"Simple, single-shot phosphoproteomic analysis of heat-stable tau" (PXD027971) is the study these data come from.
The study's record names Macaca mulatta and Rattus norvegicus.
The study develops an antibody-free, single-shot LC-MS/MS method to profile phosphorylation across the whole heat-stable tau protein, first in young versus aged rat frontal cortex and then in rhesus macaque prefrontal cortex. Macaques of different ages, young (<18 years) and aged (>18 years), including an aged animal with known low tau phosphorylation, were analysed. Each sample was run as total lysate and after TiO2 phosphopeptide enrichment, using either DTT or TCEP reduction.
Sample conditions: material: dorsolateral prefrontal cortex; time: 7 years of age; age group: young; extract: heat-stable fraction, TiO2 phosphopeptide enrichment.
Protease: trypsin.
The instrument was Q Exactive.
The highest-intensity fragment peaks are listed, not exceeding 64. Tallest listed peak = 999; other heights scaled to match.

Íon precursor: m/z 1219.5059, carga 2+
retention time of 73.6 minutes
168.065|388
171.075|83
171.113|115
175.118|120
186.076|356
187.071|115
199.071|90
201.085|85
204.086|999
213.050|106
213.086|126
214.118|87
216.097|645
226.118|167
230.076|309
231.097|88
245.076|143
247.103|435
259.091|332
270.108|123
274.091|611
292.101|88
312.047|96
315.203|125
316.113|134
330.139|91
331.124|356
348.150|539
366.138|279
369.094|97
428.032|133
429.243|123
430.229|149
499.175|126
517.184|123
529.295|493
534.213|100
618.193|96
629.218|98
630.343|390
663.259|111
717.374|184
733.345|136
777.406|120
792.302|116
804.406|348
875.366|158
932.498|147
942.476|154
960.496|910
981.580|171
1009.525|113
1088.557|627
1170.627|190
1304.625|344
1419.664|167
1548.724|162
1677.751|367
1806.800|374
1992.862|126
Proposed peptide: KVSDVTSSGVQS[Phospho]FDEEEGETNN
Confidence in the match: probable
PTMs: phosphorylation on S12; Monoisotopic mass: 2436.9806 Da; Precursor mass error: +6.8 ppm; Cleavages seen: 13 of 21; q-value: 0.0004; Order taken from the database: K1-S3, G9-V10, S12-E15, G18-E19
Annotated peaks: 187.071 int. EG | 213.086 int. ET-H2O | 216.097 int. TN | 230.076 y2-NH3 | 231.097 int. ET | 245.076 int. DE | 247.103 y2 | 259.091 int. EE | 315.203 b3 | 316.113 int. EEG | 330.139 y3-H2O | 331.124 y3-NH3 | 348.150 y3 | 430.229 b4 | 517.184 y5-NH3 | 529.295 b5 | 534.213 y5 | 630.343 b6 | 663.259 y6 | 717.374 b7 | 792.302 y7 | 804.406 b8 | 932.498 a10 | 960.496 b10 | 1088.557 b11 | 1419.664 b14-H3PO4 | 1548.724 b15-H3PO4 | 1677.751 b16-H3PO4 | 1806.800 b17-H3PO4 | 1992.862 b19-H3PO4